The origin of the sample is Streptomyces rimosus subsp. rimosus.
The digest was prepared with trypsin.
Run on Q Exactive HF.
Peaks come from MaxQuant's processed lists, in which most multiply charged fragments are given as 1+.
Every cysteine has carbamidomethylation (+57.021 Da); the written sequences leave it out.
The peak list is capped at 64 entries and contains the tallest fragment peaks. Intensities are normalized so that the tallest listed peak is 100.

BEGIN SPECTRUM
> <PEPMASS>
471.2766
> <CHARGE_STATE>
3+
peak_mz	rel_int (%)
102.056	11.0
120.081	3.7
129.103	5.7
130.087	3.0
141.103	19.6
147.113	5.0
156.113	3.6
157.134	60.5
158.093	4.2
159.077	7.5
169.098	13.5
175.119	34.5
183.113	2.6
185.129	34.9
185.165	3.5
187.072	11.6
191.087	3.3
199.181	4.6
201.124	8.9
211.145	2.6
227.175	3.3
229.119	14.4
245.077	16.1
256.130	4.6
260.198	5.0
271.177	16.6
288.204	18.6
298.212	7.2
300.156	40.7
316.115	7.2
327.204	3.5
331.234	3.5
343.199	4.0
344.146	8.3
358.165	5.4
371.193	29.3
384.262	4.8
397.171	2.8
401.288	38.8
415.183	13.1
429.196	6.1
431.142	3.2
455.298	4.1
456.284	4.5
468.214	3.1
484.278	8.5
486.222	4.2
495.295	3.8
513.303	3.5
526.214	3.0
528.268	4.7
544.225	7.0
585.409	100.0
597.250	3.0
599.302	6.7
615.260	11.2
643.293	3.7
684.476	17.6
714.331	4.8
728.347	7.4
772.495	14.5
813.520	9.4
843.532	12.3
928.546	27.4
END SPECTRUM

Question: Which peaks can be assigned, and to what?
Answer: 175.119 (y_1), 288.204 (y_2), 401.288 (y_3), 585.409 (y_5), 684.476 (y_6), 813.520 (y_7), 928.546 (y_8), 185.129 (b_2), 300.156 (b_3), 371.193 (b_4), 484.278 (b_5), 599.302 (b_6), 728.347 (b_7), 158.093 (y_1-NH3), 271.177 (y_2-NH3), 384.262 (y_3-NH3), 455.298 (y_4-NH3), 157.134 (a_2), 343.199 (a_4), 456.284 (a_5), 159.077 (internal DA-CO), 187.072 (internal DA), 199.181 (internal LI-CO), 201.124 (internal LD-CO), 227.175 (internal LI), 229.119 (internal LD), 245.077 (internal DE), 298.212 (internal IAL), 344.146 (internal DEV), 358.165 (internal IDE), 415.183 (internal DAID), 429.196 (internal AIDE), 102.056 (Imm-E)

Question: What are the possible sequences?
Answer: ALDAIDEVIALIR, 99%